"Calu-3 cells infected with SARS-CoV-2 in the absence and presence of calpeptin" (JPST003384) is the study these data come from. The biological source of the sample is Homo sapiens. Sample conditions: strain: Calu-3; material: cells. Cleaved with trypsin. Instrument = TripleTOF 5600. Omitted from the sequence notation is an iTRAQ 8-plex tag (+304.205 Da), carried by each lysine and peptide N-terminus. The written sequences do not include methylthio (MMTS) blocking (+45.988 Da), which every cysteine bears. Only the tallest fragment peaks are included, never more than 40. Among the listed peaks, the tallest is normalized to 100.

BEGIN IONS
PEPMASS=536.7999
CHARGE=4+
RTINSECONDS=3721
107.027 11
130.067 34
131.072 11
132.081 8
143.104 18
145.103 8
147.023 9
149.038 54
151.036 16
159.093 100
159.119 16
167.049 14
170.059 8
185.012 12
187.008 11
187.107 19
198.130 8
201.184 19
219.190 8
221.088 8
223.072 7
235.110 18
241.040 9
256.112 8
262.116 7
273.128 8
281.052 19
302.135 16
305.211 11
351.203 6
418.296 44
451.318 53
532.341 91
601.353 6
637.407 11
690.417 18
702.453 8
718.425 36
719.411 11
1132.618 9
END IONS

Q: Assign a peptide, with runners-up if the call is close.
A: LNWLSVDFNNWK [99%]

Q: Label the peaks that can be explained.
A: y1 451.318 | y2 637.407 | b1 418.296 | b2 532.341 | b3 718.425 | b7 1132.618 | a3 690.417 | internal SV 187.107 | internal FN 262.116 | internal SVD 302.135 | Imm-W 159.093 | whole tag 305.211

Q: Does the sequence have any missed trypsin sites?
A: None present.

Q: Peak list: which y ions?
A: y1 and y2.